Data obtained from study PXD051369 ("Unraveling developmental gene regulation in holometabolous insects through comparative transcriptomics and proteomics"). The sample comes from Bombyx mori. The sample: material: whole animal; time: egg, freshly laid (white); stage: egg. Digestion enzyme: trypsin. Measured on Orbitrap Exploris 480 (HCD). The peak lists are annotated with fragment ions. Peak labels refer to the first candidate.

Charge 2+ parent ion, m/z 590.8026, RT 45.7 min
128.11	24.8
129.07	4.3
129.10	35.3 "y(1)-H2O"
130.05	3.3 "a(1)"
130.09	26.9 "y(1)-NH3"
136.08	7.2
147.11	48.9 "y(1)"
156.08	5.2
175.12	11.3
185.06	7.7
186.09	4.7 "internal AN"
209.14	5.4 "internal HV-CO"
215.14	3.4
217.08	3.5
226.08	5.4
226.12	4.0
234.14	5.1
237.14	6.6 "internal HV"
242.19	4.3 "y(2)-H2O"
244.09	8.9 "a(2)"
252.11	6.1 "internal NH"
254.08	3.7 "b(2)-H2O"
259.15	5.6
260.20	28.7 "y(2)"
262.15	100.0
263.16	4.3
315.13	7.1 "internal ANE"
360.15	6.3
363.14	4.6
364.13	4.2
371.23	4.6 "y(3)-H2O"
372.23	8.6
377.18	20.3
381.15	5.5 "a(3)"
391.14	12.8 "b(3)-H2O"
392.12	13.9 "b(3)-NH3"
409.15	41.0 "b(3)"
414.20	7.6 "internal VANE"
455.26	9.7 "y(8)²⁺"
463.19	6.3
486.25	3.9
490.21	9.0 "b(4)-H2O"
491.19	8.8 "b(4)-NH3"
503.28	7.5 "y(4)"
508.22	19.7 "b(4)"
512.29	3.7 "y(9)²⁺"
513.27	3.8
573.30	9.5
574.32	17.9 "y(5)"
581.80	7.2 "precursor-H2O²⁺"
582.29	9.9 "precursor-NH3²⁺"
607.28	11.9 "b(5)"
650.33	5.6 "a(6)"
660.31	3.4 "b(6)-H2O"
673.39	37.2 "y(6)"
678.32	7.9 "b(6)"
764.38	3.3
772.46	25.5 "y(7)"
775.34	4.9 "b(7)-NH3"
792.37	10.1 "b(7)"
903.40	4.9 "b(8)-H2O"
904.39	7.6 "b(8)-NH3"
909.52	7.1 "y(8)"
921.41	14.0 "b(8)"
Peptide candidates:
1. (ac)-DNHVVANELK, probability 75%